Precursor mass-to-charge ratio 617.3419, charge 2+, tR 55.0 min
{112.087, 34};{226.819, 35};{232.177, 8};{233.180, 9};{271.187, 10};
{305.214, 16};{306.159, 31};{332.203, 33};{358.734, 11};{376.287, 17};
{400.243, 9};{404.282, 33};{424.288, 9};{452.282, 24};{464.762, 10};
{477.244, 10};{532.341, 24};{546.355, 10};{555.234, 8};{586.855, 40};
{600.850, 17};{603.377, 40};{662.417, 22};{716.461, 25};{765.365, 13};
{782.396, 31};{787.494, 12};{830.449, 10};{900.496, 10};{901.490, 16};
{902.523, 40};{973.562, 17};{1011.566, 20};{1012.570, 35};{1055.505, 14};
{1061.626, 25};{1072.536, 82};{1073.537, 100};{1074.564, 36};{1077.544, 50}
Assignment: [TMTpro]-FPLHEMR
Assignment confidence: 95%
Also possible: -
PTMs: a TMTpro tag on the N-terminus | Chemical formula: C50[13C]7H89N13[15N]2O13S | Monoisotopic mass: 1232.6661 Da | Explained intensity: 21% | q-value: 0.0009 | Neutral mass: 1232.669 Da | Order not shown by the fragments: P2-L3, M6-R7
Fragment ions: 306.159: y_2, 782.396: y_6, 452.282: b_1, 662.417: b_3, 400.243: b_4++, 464.762: b_5++, 555.234: y_4-NH3, 765.365: y_6-NH3, 424.288: a_1, 112.087: immonium R-NH3, 305.214: intact tag

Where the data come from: Digestion protease: trypsin. These spectra were measured on Orbitrap Fusion Lumos.